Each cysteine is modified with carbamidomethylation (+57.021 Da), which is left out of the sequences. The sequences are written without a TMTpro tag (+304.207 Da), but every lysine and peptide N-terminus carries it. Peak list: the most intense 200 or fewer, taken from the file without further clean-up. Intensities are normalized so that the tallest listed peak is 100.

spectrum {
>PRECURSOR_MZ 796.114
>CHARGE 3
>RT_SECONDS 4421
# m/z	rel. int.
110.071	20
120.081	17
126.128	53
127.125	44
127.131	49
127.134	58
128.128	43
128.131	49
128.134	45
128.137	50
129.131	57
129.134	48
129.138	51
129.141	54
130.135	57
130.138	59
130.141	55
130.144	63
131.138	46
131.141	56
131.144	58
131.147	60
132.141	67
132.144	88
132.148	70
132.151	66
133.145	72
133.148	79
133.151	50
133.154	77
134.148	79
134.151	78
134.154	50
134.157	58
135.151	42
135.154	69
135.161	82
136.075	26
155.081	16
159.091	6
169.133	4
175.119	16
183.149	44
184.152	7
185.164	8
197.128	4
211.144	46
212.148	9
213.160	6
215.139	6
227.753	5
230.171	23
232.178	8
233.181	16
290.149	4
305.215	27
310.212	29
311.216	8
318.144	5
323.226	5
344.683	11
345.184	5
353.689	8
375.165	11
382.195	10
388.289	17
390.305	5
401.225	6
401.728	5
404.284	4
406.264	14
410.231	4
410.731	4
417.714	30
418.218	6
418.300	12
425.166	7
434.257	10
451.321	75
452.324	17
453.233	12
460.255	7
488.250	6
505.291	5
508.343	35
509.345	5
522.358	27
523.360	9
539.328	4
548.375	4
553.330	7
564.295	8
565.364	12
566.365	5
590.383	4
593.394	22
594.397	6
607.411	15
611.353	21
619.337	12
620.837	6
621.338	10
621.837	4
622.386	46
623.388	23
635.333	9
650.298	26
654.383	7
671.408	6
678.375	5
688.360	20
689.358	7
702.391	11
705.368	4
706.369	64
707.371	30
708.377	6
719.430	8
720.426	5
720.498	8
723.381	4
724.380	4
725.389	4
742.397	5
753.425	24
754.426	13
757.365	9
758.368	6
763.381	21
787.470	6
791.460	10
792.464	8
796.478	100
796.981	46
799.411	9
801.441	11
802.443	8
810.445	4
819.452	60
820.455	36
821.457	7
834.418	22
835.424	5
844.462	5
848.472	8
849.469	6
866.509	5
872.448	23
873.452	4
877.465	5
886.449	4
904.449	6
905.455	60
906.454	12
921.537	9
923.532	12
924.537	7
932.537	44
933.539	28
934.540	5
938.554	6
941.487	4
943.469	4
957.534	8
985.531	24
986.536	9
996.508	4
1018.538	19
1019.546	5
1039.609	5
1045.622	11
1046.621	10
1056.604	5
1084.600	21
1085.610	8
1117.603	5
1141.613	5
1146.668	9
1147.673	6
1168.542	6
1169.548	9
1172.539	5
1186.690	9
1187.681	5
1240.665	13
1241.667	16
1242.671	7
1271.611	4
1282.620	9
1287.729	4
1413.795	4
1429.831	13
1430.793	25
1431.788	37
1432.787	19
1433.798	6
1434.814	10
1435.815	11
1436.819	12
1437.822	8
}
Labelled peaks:
- 451.321: y1
- 522.358: y2
- 593.394: y3
- 753.425: y4
- 866.509: y5
- 923.532: y6
- 1240.665: y9
- 620.837: y9 2+
- 434.257: b1
- 505.291: b2
- 619.337: b3
- 706.369: b4
- 819.452: b5
- 932.537: b6
- 1045.622: b7
- 1146.668: b8
- 688.360: b4-H2O
- 801.441: b5-H2O
- 406.264: a1
- 678.375: a4
- 791.460: a5
- 318.144: int. PGY
- 375.165: int. PGYG
- 488.250: int. PGYGL
- 136.075: imm. Y
- 305.215: intact tag
- 126.128: reporter ion
- 127.125: reporter ion
- 127.131: reporter ion
- 127.134: reporter ion
- 128.128: reporter ion
- 128.131: reporter ion
- 128.134: reporter ion
- 128.137: reporter ion
- 129.131: reporter ion
- 129.134: reporter ion
- 129.138: reporter ion
- 129.141: reporter ion
- 130.135: reporter ion
- 130.138: reporter ion
- 130.141: reporter ion
- 130.144: reporter ion
- 131.138: reporter ion
- 131.141: reporter ion
- 131.144: reporter ion
- 131.147: reporter ion
- 132.141: reporter ion
- 132.144: reporter ion
- 132.148: reporter ion
- 132.151: reporter ion
- 133.145: reporter ion
- 133.148: reporter ion
- 133.151: reporter ion
- 133.154: reporter ion
- 134.148: reporter ion
- 134.151: reporter ion
- 134.154: reporter ion
- 134.157: reporter ion
- 135.151: reporter ion
- 135.154: reporter ion
- 135.161: reporter ion
- 452.324: y1 iso1
- 523.360: y2 iso1
- 594.397: y3 iso1
- 689.358: b4-H2O iso1
- 707.371: b4 iso1
- 708.377: b4 iso2
- 754.426: y4 iso1
- 792.464: a5 iso1
- 802.443: b5-H2O iso1
- 820.455: b5 iso1
- 821.457: b5 iso2
- 924.537: y6 iso1
- 933.539: b6 iso1
- 934.540: b6 iso2
- 1046.621: b7 iso1
- 1147.673: b8 iso1
- 1241.667: y9 iso1
- 1242.671: y9 iso2
Assignment: EANSIIITPGYGLCAAK
Confidence: very high, 99%
Modified residues: only the fixed ones
Backbone bonds with an ion: 14 of 16
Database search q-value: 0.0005
From protein: NAD(P) transhydrogenase, mitochondrial (NNT, Q13423)
Protein positions: 923-939
Organism: Homo sapiens
Precursor neutral mass: 2385.320 Da

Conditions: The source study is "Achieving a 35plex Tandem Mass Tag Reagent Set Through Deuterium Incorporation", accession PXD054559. Sampled organism(s): Homo sapiens. Sample details: material: cells. Digested with trypsin. Fragmentation type: HCD.